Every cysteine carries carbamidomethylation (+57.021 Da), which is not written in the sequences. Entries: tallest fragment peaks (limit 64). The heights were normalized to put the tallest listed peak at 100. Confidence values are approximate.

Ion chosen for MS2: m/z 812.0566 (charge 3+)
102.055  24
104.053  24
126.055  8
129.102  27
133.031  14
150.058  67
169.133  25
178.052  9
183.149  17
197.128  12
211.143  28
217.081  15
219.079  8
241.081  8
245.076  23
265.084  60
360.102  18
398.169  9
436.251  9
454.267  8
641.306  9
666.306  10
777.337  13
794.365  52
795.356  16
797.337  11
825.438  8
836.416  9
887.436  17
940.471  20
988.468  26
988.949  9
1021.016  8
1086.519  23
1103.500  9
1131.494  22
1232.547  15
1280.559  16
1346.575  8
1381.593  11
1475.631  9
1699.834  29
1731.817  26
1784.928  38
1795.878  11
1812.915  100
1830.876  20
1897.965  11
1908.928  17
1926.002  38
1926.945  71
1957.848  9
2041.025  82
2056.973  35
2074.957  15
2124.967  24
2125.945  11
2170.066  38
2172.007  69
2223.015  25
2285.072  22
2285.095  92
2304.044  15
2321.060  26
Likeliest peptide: IPVGSLKNEDTPNRQYLDEDM (near certain, 99%)
Modified residues: none
Formula: C103H164N28O38S
Calculated monoisotopic mass: 2433.1482 Da
Mass error: -0.1 ppm
Matched intensity: 53%
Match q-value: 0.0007
Protein: Secretogranin-2 (Scg2, Q03517)
Protein positions: 569-589
Order not shown by the fragments: V3-S5, L6-D10, P12-Q15
Assigned peaks: Imm-E 102.055, Imm-M 104.053, y1+ 150.058, PV-CO internal 169.133, a2+ 183.149, PV internal 197.128, b2+ 211.143, DT internal 217.081, ED internal 245.076, y2+ 265.084, DED internal 360.102, b5-H2O+ 436.251, b5+ 454.267, b15++ 825.438, b18++ 1021.016, y19-H2O++ 1103.500, y10+ 1280.559, y11+ 1381.593, a16+ 1784.928, b16-NH3+ 1795.878, b16+ 1812.915, b17+ 1926.002, b18+ 2041.025, b19+ 2170.066, b20+ 2285.095, y20-NH3+ 2304.044, y20+ 2321.060

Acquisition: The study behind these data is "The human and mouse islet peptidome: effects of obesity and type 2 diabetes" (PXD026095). Species in the dataset: Homo sapiens and Mus musculus. Protease treatment was omitted before the peptides were measured. The spectra were recorded on Q Exactive.